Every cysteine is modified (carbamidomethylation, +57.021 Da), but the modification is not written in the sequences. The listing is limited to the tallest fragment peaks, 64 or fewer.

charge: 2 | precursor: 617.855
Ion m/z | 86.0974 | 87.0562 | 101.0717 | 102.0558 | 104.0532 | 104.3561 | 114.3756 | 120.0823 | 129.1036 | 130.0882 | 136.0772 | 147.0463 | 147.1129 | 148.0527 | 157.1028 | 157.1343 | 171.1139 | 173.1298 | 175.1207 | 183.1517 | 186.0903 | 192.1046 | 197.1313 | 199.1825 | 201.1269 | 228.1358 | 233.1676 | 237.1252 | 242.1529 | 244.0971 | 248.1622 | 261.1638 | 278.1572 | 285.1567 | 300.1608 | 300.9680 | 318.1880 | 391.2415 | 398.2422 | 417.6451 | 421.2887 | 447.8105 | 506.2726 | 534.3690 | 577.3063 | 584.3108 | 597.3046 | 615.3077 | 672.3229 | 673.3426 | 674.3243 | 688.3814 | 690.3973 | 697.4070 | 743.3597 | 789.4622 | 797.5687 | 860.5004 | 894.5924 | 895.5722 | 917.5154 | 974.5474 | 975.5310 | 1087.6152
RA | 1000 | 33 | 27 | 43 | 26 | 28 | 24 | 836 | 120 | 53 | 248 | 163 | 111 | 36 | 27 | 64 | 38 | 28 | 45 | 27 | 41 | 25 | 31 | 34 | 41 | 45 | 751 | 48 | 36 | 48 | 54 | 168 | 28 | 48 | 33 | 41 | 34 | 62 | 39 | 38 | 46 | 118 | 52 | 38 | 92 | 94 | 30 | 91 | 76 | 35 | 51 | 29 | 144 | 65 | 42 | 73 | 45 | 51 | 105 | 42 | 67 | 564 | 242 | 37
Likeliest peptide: FLGGAVLADIMK (0.99)
Modified residues: none | Monoisotopic mass: 1233.6791 Da | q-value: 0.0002 | Species: Homo sapiens | Neutral mass: 1233.695 Da | Residues whose order the peaks leave open: none
Labelled peaks:
86.0974,imm L/I
120.0823,imm F
233.1676,a2
974.5474,y10
261.1638,b2
690.3973,y6
129.1036,y1-H2O
147.1129,y1
577.3063,y5
789.4622,y7
917.5154,y9
391.2415,y3
130.0882,y1-NH3
506.2726,y4
860.5004,y8
285.1567,int. GGAV
228.1358,int. LGG
186.0903,int. GGA
171.1139,int. LG
1087.6152,y11
318.1880,b3
300.1608,int. LAD
278.1572,y2
104.0532,imm M

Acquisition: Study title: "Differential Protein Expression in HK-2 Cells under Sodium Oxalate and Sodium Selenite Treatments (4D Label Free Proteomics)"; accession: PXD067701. The biological source of the sample is Homo sapiens. Conditions of this sample: strain: HK-2; material: cells. Cleaved with trypsin. The measurements used Q Exactive as the mass spectrometer and HCD for fragmentation.